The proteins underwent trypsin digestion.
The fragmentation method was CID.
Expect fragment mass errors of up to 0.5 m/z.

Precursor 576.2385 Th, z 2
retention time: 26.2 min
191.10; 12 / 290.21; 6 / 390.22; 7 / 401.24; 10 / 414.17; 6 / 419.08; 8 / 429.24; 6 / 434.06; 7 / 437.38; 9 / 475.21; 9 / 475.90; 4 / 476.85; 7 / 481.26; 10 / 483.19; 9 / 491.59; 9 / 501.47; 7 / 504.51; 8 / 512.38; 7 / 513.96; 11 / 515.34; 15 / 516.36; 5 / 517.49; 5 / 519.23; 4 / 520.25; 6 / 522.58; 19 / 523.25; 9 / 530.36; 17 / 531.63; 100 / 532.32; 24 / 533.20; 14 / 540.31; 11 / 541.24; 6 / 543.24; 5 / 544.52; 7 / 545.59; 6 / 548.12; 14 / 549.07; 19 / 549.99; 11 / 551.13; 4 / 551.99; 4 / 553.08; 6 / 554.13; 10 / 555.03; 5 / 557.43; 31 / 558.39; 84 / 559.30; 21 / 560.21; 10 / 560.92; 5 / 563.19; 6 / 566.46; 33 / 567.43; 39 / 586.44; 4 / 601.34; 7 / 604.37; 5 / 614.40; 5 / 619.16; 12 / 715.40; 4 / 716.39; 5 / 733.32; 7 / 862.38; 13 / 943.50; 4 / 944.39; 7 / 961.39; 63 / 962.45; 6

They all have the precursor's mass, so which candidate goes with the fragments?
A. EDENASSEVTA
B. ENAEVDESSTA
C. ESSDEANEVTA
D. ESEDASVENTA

C, which is ESSDEANEVTA. Matching the b and y ions to the spectrum gives 7 for A, 3 for B, 10 for C and 6 for D.

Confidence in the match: confident, 99%
Peak identities: b9 at 961.39, prec-18(2+) at 567.43, y5 at 533.20, b5 at 548.12, b8 at 862.38, b6 at 619.16, y2 at 191.10, y4-18 or b4-18 at 401.24, b4 at 419.08, b9-17 at 944.39, b6-18 at 601.34, b9 13C at 962.45, y3 at 290.21, y6 at 604.37